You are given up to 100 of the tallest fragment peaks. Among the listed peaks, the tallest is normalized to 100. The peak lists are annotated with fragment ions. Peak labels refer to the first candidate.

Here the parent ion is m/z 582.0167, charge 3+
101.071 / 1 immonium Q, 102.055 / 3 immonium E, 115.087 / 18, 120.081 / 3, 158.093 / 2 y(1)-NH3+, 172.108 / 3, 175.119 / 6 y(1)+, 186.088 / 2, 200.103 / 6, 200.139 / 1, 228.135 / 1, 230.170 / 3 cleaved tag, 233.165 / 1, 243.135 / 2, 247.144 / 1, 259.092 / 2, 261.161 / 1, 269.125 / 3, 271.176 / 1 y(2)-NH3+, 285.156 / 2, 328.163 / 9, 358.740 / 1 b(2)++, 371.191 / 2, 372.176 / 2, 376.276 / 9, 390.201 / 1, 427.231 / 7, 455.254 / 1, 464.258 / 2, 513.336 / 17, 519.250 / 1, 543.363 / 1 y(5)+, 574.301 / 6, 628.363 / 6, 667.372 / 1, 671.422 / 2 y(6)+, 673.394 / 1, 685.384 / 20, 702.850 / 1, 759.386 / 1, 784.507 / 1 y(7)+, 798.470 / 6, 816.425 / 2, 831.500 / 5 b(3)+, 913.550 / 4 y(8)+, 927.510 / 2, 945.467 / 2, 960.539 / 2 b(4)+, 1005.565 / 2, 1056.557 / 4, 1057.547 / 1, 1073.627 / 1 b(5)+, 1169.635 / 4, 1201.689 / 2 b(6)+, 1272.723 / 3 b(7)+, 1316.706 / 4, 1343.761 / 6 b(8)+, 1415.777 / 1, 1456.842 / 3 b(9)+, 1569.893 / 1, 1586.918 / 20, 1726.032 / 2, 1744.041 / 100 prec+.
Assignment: (+229.16)-K(+229.16)EDELQAALLR
Estimated probability: 90%
Modified residues: a TMT 6/10/11-plex tag on the N-terminus and a TMT 6/10/11-plex tag on K1; Chemical formula: C71[13C]8H136N18[15N]2O23; Calculated mass: 1743.0296 Da; Mass error: -0.8 ppm; Cleavages seen: 9 of 10; Species: Mus musculus; Precursor neutral mass: 1743.028 Da; Residues whose order the peaks leave open: K1-E2

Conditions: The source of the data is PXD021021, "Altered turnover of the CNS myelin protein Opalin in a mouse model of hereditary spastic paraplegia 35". Sampled organism(s): Mus musculus. The sample: material: brain myelin; mixed conditions: wild type and FA2H knockout at 6, 13 and 17 months. The digesting enzyme was trypsin. Spectra were acquired on LTQ Orbitrap Velos. Charge deconvolution was applied to those fragments whose charge was readable.